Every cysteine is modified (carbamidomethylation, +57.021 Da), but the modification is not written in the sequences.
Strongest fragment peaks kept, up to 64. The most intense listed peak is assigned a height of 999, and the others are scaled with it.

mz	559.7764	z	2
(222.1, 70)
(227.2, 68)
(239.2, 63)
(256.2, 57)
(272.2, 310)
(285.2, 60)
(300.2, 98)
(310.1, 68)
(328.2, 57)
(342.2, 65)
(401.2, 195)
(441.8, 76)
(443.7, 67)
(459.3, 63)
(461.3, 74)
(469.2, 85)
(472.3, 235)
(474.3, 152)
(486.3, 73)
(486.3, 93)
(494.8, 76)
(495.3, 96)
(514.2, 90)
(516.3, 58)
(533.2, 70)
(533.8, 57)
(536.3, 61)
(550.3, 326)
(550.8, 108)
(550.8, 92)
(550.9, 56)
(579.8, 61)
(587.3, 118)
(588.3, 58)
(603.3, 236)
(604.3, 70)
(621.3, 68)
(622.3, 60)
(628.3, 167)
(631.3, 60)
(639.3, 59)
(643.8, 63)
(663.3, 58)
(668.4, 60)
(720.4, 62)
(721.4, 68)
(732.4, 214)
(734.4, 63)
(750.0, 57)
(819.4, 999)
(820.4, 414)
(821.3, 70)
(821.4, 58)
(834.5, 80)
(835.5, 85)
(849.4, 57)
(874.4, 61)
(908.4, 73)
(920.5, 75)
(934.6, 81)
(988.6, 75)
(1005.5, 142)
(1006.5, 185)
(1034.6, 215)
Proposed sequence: IWSEEPTTR 0.99
Modifications: none | Calculated monoisotopic mass: 1117.5404 Da | Error: -1.9 ppm | Matched intensity: 41% | Bonds covered: 5 of 8 | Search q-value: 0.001 | Source protein: Protein HIR1 (HIR1, P32479) | Protein positions: 630-638 | Species: Saccharomyces cerevisiae
Peak identities: [(474.3, "y4"), (603.3, "y5"), (732.4, "y6"), (819.4, "y7"), (1005.5, "y8"), (300.2, "b2"), (516.3, "b4"), (272.2, "a2"), (550.3, "p-H2O²⁺"), (604.3, "y5 isotope"), (820.4, "y7 isotope")]

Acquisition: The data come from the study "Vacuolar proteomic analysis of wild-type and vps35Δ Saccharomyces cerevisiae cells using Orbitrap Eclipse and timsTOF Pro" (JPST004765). Source organism: Saccharomyces cerevisiae. Label-free proteomics of vacuoles isolated from wild-type and vps35Δ (retromer-deficient) Saccharomyces cerevisiae BY4741 cells harvested at stationary phase. The aim is to identify retromer cargoes that accumulate on vacuoles when retromer fails and that promote vacuolar membrane curvature linked to lipid droplet degradation. Vacuoles isolated from stationary-phase yeast cells; label-free LC-MS/MS acquired on Orbitrap Eclipse and timsTOF Pro for cross-validation. Recorded for this sample: strain: BY4741; material: isolated vacuoles; genotype: vps35 deletion; time: stationary phase. Protein cleavage by trypsin. Fragments were measured at unit resolution, so match them within 0.5 m/z.